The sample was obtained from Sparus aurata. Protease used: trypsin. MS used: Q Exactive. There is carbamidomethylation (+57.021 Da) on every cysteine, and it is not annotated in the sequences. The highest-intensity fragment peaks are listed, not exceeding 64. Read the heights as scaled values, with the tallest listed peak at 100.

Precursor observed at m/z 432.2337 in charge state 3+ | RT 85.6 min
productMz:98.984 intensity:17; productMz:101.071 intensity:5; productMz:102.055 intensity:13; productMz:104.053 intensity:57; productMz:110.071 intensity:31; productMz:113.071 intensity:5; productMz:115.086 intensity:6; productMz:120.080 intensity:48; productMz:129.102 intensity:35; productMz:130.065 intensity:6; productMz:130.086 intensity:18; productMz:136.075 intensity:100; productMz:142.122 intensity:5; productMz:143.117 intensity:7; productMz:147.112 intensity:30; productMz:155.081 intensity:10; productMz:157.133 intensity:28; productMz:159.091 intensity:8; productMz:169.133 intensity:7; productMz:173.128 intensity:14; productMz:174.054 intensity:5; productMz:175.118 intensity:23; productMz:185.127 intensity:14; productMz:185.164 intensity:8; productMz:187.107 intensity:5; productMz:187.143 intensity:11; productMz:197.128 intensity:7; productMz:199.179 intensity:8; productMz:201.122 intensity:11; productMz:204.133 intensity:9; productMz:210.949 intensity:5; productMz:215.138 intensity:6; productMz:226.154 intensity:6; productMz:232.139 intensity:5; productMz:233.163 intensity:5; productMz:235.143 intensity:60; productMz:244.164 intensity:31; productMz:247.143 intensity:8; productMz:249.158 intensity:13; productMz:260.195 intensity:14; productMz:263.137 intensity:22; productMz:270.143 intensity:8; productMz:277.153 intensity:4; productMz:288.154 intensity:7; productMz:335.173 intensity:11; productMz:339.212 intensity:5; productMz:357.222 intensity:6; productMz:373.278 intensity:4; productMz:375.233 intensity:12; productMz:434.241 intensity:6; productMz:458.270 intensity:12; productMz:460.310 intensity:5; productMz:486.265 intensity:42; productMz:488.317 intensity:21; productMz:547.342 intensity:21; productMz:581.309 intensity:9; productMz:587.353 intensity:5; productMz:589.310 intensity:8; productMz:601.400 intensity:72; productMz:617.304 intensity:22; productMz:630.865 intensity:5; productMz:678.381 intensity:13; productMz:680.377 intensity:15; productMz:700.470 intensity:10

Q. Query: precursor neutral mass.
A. The calculation (m/z − 1.00728) × 3 returns 1293.679 Da.

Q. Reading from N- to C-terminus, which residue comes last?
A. K, lysine.

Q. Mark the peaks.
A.
147.11 → y(1)
260.20 → y(2)
373.28 → y(3)
187.14 → y(3)(2+)
460.31 → y(4)
547.34 → y(5)
678.38 → y(6)
357.22 → b(3)
486.27 → b(4)
617.30 → b(5)
129.10 → y(1)-H2O
130.09 → y(1)-NH3
120.08 → b(2)-NH3(2+)
339.21 → b(3)-H2O
458.27 → a(4)
589.31 → a(5)
270.14 → int. SSL-H2O
288.15 → int. SSL
102.06 → immonium E
104.05 → immonium M

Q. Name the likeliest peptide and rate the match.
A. RVTEMMSSLLK, almost certain, 99%
Looks chimeric with: YVLLSIR (2+, m/z 432.27): y(1) 175.12, b(2) 263.14, y(3) 375.23, y(4) 488.32, y(5) 601.40, y(6) 700.47